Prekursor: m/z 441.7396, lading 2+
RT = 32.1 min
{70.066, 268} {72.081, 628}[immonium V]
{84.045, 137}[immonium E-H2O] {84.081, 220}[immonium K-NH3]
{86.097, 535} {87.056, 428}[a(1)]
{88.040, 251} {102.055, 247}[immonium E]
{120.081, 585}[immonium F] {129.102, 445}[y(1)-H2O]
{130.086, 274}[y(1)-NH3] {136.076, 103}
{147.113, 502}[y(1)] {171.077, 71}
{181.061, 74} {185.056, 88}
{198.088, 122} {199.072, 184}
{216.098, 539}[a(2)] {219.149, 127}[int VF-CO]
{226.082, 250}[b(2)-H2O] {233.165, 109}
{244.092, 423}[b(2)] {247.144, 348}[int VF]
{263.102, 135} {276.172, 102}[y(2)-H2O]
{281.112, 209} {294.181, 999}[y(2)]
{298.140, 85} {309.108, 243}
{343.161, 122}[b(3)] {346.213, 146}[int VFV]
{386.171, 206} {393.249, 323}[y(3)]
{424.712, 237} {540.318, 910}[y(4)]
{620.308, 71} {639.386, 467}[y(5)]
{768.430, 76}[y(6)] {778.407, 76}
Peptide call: NEVFVFK
Confidence: 0.99
PTMs: none
Precursor error: -0.1 ppm
Matched intensity: 73%
Bond coverage: 6 of 6
Protein: NECAP PHear domain-containing protein (NEZAVI_LOCUS7138, A0A9P0H8B3)
Protein positions: 12-18
Species: Nezara viridula

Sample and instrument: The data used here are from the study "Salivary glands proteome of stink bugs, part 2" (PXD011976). Organism(s): Nezara viridula. Protease used: trypsin. Instrument for these spectra: Q Exactive Plus.